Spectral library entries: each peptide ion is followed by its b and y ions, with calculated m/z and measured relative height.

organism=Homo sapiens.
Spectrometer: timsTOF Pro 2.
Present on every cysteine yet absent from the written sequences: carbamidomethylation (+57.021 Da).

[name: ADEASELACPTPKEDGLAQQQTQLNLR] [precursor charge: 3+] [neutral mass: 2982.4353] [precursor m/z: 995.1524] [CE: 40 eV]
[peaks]
387.151|53.8% = b4,402.246|46.2% = y3,500.780|100.0% = y8++,515.330|62.5% = y4,600.328|60.7% = y10++
603.226|53.2% = b6,643.389|33.0% = y5,685.381|44.5% = y12++,716.310|34.1% = b7,744.436|46.8% = y6
787.347|44.5% = b8,807.416|60.1% = y14++,872.495|13.3% = y7,892.904|56.6% = b17++,919.990|46.8% = y16++
947.378|27.7% = b9,992.452|64.2% = b19++,1000.553|41.6% = y8,1019.040|61.9% = y18++,1056.481|74.0% = b20++
1099.055|46.8% = y19++,1120.510|31.8% = b21++,1128.612|35.8% = y9,1134.574|57.2% = y20++,1145.478|29.5% = b11
1191.116|19.1% = y21++,1235.064|62.5% = b23++,1255.637|72.3% = y22++,1291.606|38.2% = b24++,1299.153|39.3% = y23++
1334.672|58.9% = y24++,1399.193|28.3% = y25++,1484.782|17.3% = y13

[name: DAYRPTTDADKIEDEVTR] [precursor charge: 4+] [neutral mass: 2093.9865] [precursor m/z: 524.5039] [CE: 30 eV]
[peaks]
375.235|34.8% = y3,504.278|48.9% = y4,506.236|30.4% = b4,552.780|82.2% = y9++,553.741|100.0% = b10++
588.299|80.0% = y10++,603.289|52.6% = b5,619.305|49.6% = y5,645.812|99.3% = y11++,674.331|25.2% = b12++
696.336|33.3% = y12++,704.336|77.8% = b6,748.347|43.0% = y6,805.384|34.8% = b7,861.431|52.6% = y7
920.411|36.3% = b8,989.526|98.5% = y8,1175.590|76.3% = y10

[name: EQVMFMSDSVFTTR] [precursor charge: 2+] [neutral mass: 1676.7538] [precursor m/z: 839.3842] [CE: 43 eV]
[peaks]
258.108|43.6% = b2,276.167|33.6% = y2,357.177|59.9% = b3,377.214|19.3% = y3,488.217|23.5% = b4
524.283|25.5% = y4,623.351|26.2% = y5,635.286|25.5% = b5,710.383|27.4% = y6,766.326|24.7% = b6
825.410|22.8% = y7,853.358|17.4% = b7,912.442|100.0% = y8,1043.483|64.5% = y9,1190.551|32.8% = y10
1321.592|20.1% = y11,1420.660|17.0% = y12

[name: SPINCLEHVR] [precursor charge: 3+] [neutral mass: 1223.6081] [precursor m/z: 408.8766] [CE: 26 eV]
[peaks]
411.246|47.9% = y3,412.219|84.7% = b4,464.227|96.9% = y7++,540.289|62.3% = y4,569.295|95.9% = y9++
653.373|79.6% = y5,813.404|36.7% = y6,814.376|86.7% = b7,927.447|100.0% = y7,1040.531|58.2% = y8

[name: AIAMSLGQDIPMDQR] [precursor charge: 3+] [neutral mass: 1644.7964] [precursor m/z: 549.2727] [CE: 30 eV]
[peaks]
175.119|3.1% = y1,303.178|24.6% = y2,323.652|59.7% = y5++,418.204|27.0% = y3,474.238|23.9% = b5
549.245|50.5% = y4,587.322|38.6% = b6,644.344|27.3% = b7,646.298|100.0% = y5,759.382|41.7% = y6
772.402|3.4% = b8,874.409|28.0% = y7,887.429|43.0% = b9,1002.467|18.1% = y8,1059.489|8.5% = y9
1172.573|22.5% = y10,1259.605|6.8% = y11,1461.682|3.1% = y13

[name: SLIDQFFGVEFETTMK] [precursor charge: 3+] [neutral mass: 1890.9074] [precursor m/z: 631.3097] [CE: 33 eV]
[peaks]
305.149|9.4% = y5++,379.201|89.6% = y3,480.249|74.0% = y4,609.291|79.2% = y5,668.318|87.5% = y11++
704.361|57.3% = b6,756.360|100.0% = y6,885.402|91.7% = y7,908.451|46.9% = b8,984.471|40.6% = y8
1041.492|83.3% = y9

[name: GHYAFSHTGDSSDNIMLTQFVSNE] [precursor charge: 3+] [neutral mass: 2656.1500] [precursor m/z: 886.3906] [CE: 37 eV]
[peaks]
262.103|35.2% = y2,349.135|27.2% = y3,448.204|39.3% = y4,537.225|54.8% = b10++,576.257|29.7% = b5
580.741|38.1% = b11++,595.272|32.2% = y5,681.771|41.4% = b13++,723.331|27.2% = y6,738.792|66.9% = b14++
795.334|100.0% = b15++,824.378|28.0% = y7,860.855|41.0% = b16++,917.397|40.2% = b17++,937.463|18.8% = y8
958.417|14.2% = b9,967.921|41.4% = b18++,1031.950|29.3% = b19++,1068.503|22.2% = y9,1073.443|8.4% = b10
1105.484|64.8% = b20++,1155.018|29.3% = b21++,1160.476|15.1% = b11,1198.534|30.5% = b22++,1247.508|13.0% = b12
1255.556|36.8% = b23++,1476.578|26.8% = b14

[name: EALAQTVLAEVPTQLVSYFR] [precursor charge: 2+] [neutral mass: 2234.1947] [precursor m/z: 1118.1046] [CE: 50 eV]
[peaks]
314.171|22.1% = b3,322.187|25.6% = y2,385.208|9.5% = b4,485.251|11.4% = y3,513.267|20.5% = b5
572.283|24.2% = y4,614.314|23.6% = b6,671.351|14.2% = y5,713.383|49.3% = b7,784.435|14.9% = y6
826.467|12.2% = b8,897.504|27.0% = b9,912.494|9.6% = y7,1013.541|4.5% = y8,1026.547|31.5% = b10
1110.594|100.0% = y9,1125.615|25.5% = b11,1209.663|26.3% = y10,1222.668|2.7% = b12,1338.705|31.2% = y11
1409.742|25.3% = y12,1451.774|4.2% = b14,1522.826|17.9% = y13,1564.858|6.2% = b15,1621.895|5.3% = y14

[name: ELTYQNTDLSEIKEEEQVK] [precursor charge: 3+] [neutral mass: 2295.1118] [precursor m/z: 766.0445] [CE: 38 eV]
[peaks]
243.134|67.3% = b2,344.182|52.6% = b3,374.240|20.7% = y3,445.235|27.9% = y7++,501.777|23.5% = y8++
503.282|39.5% = y4,507.245|39.5% = b4,609.814|23.1% = y10++,632.325|41.8% = y5,666.356|14.7% = y11++
723.870|35.1% = y12++,749.346|20.7% = b6,761.368|43.4% = y6,774.394|72.1% = y13++,831.415|100.0% = y14++
832.904|43.8% = b14++,889.463|29.1% = y7,895.444|98.4% = y15++,897.426|80.9% = b15++,965.421|13.5% = b8
976.976|70.1% = y16++,1002.547|51.0% = y8,1027.500|89.3% = y17++,1131.589|15.5% = y9,1218.621|19.5% = y10
1331.705|25.5% = y11,1446.732|17.1% = y12,1661.823|8.0% = y14

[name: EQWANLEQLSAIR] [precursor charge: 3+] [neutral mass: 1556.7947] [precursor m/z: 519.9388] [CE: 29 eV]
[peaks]
258.108|18.6% = b2,408.732|26.7% = y7++,446.272|41.1% = y4,515.225|14.0% = b4,559.356|100.0% = y5
629.268|40.3% = b5,687.415|93.0% = y6,742.352|64.0% = b6,816.457|18.2% = y7,871.394|30.2% = b7
1043.584|10.5% = y9

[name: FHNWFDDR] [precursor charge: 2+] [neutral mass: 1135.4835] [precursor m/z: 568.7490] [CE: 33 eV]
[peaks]
285.135|27.8% = b2,290.146|7.1% = y2,399.178|5.8% = b3,405.173|8.6% = y3,552.241|14.9% = y4
585.257|7.6% = b4,738.321|24.0% = y5,847.352|10.0% = b6,852.363|100.0% = y6,962.379|4.4% = b7
989.422|8.0% = y7